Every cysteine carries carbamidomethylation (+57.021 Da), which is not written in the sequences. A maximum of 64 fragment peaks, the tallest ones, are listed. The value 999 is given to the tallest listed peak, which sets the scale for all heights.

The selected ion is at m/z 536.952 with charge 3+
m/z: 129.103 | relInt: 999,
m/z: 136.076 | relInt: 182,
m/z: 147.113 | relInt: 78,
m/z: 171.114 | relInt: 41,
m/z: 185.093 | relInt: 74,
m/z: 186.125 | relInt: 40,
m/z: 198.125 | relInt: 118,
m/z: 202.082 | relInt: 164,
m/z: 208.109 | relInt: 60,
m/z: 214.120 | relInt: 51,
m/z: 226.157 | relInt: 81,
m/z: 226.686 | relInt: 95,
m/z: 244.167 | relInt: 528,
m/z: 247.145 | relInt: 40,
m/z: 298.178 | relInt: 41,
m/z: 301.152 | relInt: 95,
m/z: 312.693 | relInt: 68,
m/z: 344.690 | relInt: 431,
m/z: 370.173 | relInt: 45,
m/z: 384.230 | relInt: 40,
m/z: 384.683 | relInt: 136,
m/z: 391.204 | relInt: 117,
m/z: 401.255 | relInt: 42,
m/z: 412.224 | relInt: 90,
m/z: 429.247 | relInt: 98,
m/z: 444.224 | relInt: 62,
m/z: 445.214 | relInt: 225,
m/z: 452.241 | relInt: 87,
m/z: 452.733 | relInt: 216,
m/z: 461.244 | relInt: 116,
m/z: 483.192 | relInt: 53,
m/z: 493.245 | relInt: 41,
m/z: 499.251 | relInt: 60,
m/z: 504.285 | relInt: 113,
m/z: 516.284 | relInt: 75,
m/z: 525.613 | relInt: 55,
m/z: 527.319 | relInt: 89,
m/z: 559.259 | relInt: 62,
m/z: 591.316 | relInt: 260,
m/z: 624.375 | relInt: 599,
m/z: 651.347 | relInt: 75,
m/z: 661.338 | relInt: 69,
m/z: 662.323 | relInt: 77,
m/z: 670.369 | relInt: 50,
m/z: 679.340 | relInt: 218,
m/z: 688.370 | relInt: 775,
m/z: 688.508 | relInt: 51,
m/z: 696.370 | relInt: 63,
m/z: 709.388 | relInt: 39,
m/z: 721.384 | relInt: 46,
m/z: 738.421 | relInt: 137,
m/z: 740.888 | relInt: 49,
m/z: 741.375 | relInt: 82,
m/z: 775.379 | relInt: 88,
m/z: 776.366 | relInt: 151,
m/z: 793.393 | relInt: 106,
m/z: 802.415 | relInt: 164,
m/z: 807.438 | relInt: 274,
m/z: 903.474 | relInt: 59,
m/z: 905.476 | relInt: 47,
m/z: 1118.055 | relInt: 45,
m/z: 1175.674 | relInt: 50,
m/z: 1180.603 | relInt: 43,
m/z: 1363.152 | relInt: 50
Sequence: KSNVSYKNPSLM[+15.9949]PK, very strong
Elemental formula: C70H117N19O22S
Calculated mass: 1607.8341 Da
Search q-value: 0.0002
Protein: FACT complex subunit SPT16 (SUPT16H, Q9Y5B9)
Position in protein: 507-520
Organism: Homo sapiens
Measured neutral mass: 1607.834 Da
Annotation: y1 147.113, y2 244.167, y3 391.204, y4 504.285, y5 591.316, y6 688.370, y6^2+ 344.690, y7 802.415, y10 1180.603, y13^2+ 740.888, b4 429.247, b5 516.284, b6 679.340, b7 807.438, b8^2+ 461.244, y1-H2O 129.103, y2-H2O 226.157, y5-CH4SO 527.319, y6-CH4SO 624.375, y6-H2O 670.369, y7-CH4SO 738.421, b2-H2O 198.125, b4-NH3 412.224, b5-NH3 499.251, b6-H2O 661.338, b6-NH3 662.323, b8-H2O 903.474, b8-H2O^2+ 452.241, b8-NH3^2+ 452.733, a4 401.255, a6 651.347, internal PS 185.093, internal NV-CO 186.125, internal SN 202.082, internal NV 214.120, internal PSL 298.178, internal SNV 301.152, internal PSLM[+15.9949] 445.214, internal SYKN 493.245, Y immonium 136.076

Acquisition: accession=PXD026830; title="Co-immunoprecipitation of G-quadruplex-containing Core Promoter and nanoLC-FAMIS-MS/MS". This one is from Homo sapiens. Cleavage enzyme: trypsin. The fragmentation method was HCD, and the measurements were made on Orbitrap Exploris 480.